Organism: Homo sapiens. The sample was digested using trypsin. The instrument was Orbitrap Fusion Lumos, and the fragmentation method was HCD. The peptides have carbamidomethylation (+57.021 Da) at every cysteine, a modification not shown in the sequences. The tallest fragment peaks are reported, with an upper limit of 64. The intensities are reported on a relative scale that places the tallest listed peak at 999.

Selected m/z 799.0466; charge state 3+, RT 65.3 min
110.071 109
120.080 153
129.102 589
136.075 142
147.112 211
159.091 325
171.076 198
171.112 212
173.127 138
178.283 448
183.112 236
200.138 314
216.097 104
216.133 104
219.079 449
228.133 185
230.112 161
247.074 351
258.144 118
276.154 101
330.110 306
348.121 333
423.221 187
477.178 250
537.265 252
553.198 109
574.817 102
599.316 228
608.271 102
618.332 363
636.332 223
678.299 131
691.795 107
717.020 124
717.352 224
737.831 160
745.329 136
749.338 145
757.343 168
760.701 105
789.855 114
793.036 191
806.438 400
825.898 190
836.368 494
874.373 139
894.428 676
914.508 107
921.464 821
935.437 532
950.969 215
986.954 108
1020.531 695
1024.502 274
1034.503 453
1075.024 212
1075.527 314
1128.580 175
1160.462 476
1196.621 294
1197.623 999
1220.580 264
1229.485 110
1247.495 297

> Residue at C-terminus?
Lysine (K)

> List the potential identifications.
DMTFLHEGNDSKVDGLVNFEK
Estimated confidence: 0.99
Runners-up: none in contention

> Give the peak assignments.
110.071 = Imm-H | 120.080 = Imm-F | 129.102 = y1-H2O | 147.112 = y1 | 171.112 = int GL | 216.133 = int SK | 219.079 = a2 | 247.074 = b2 | 258.144 = y2-H2O | 276.154 = y2 | 330.110 = b3-H2O | 348.121 = b3 | 423.221 = y3 | 477.178 = b4-H2O | 537.265 = y4 | 574.817 = y10++ | 608.271 = b5 | 618.332 = y11++ | 636.332 = y5 | 717.020 = y19+++ | 717.352 = y19+++ 13C | 737.831 = b13++ | 745.329 = b6 | 760.701 = y20+++ | 793.036 = p-H2O+++ | 806.438 = y7 | 825.898 = y15++ | 874.373 = b7 | 894.428 = y16++ | 921.464 = y8 | 950.969 = y17++ | 986.954 = b18++ | 1020.531 = y9 | 1024.502 = y18++ | 1075.024 = y19++ | 1075.527 = y19++ 13C | 1160.462 = b10 | 1229.485 = b11-H2O | 1247.495 = b11